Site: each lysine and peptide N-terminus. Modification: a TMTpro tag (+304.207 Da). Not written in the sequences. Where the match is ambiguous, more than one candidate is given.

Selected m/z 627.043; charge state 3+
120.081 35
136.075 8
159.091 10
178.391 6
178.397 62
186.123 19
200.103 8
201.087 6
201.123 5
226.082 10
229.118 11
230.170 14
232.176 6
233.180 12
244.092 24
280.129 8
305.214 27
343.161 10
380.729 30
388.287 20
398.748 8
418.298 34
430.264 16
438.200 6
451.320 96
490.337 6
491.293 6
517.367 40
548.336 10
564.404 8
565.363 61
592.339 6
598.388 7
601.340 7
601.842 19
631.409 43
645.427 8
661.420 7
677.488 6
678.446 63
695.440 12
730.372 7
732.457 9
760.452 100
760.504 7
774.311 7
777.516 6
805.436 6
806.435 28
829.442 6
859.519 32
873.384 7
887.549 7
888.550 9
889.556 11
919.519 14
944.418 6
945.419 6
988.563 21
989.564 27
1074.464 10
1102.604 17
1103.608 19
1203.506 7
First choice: LVNEVENVLNK
Reliability: near certain, 99%
Calculated mass: 1878.1072 Da
Matched intensity: 55%
Backbone bonds with an ion: 10 of 10
Protein: Serine/threonine-protein kinase GIN4 (GIN4, Q12263)
Neutral mass: 1878.107 Da
Residues the ladder does not order: none
Peak annotations:
| m/z | ion |
|---|---|
| 201.12 | internal-EV-CO |
| 226.08 | internal-NE-H2O |
| 229.12 | internal-EV |
| 244.09 | internal-NE |
| 305.21 | intact tag |
| 343.16 | internal-VNE |
| 418.30 | b1 |
| 451.32 | y1 |
| 517.37 | b2 |
| 548.34 | y2-NH3 |
| 565.36 | y2 |
| 631.41 | b3 |
| 661.42 | y3-NH3 |
| 678.45 | y3 |
| 732.46 | a4 |
| 760.45 | b4 |
| 777.52 | y4 |
| 859.52 | b5 |
| 988.56 | b6 |
| 1102.60 | b7 |
| 1103.61 | b7 13C |

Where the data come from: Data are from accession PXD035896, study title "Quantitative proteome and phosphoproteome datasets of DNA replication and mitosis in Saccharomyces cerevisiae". The sample was sourced from Saccharomyces cerevisiae. Experimental condition: strain: W303; material: cells; genotype: wild type; medium: YEPD (yeast extract, peptone, glucose); method: TMT isobaric labelling. Proteolysis was carried out with trypsin. Fragmented using HCD.